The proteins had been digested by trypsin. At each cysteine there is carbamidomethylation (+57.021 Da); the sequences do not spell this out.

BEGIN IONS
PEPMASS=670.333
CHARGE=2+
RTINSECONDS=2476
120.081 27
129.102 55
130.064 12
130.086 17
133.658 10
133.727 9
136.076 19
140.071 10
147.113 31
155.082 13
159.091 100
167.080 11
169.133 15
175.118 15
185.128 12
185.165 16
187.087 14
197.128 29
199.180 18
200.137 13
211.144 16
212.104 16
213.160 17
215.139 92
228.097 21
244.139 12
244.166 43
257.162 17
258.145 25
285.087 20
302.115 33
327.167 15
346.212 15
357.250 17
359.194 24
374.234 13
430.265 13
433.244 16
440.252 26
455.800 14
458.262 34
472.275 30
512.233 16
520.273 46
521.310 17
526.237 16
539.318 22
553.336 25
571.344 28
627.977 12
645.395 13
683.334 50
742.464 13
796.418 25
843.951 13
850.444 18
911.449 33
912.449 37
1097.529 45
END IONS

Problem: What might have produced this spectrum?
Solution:
1. EIWDLYSSAQK	firm, 99%

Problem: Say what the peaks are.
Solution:
y1-H2O: 129.102
y1-NH3: 130.086
imm. Y: 136.076
y1: 147.113
imm. W: 159.091
a2: 215.139
y2-H2O: 257.162
y2-NH3: 258.145
y3: 346.212
y4: 433.244
y5: 520.273
b4-H2O: 526.237
y6: 683.334
y7: 796.418
y8: 911.449
y8 iso1: 912.449
y9: 1097.529

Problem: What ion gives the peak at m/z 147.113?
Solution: The ion y1 accounts for m/z 147.113: the last residue (K), charge 1+.

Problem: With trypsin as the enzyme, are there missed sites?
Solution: None present.

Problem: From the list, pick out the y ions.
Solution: y1, y3, y4, y5, y6, y7, y8 and y9.